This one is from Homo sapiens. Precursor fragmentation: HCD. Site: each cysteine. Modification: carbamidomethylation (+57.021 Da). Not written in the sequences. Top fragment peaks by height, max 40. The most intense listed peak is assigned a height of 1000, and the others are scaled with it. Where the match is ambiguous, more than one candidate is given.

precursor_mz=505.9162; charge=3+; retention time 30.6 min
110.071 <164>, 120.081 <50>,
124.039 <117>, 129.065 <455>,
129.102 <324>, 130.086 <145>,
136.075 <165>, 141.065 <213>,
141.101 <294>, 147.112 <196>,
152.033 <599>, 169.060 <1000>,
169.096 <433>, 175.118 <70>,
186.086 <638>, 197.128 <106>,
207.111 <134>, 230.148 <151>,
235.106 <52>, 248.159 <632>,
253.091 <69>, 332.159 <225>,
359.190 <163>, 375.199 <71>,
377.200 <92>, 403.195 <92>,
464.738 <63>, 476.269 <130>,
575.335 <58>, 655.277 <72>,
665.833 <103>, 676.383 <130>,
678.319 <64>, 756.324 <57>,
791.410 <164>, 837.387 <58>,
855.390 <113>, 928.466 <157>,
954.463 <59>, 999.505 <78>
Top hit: GQPAYAHDTVVETK (99%)
Modified residues: none | Formula: C66H102N18O23 | Bond coverage: 10 of 13 | Protein match: Protein FAM221A (FAM221A, A4D161) | Taxon: Homo sapiens | Measured neutral mass: 1514.727 Da | Residues the ladder does not order: G1-Q2, P3-Y5
Fragment matches:
110.071 <164> (Imm-H), 120.081 <50> (unknown),
124.039 <117> (unknown), 129.065 <455> (unknown),
129.102 <324> (y1-H2O), 130.086 <145> (y1-NH3),
136.075 <165> (Imm-Y), 141.065 <213> (unknown),
141.101 <294> (internal PA-CO), 147.112 <196> (y1),
152.033 <599> (unknown), 169.060 <1000> (b2-NH3),
169.096 <433> (internal PA), 175.118 <70> (unknown),
186.086 <638> (b2), 197.128 <106> (unknown),
207.111 <134> (internal AY-CO), 230.148 <151> (y2-H2O),
235.106 <52> (internal AY), 248.159 <632> (y2),
253.091 <69> (internal HD), 332.159 <225> (internal PAY),
359.190 <163> (y3-H2O), 375.199 <71> (unknown),
377.200 <92> (y3), 403.195 <92> (internal PAYA),
464.738 <63> (y8++), 476.269 <130> (y4),
575.335 <58> (y5), 655.277 <72> (internal PAYAHD),
665.833 <103> (y12++), 676.383 <130> (y6),
678.319 <64> (unknown), 756.324 <57> (unknown),
791.410 <164> (y7), 837.387 <58> (unknown),
855.390 <113> (unknown), 928.466 <157> (y8),
954.463 <59> (unknown), 999.505 <78> (y9)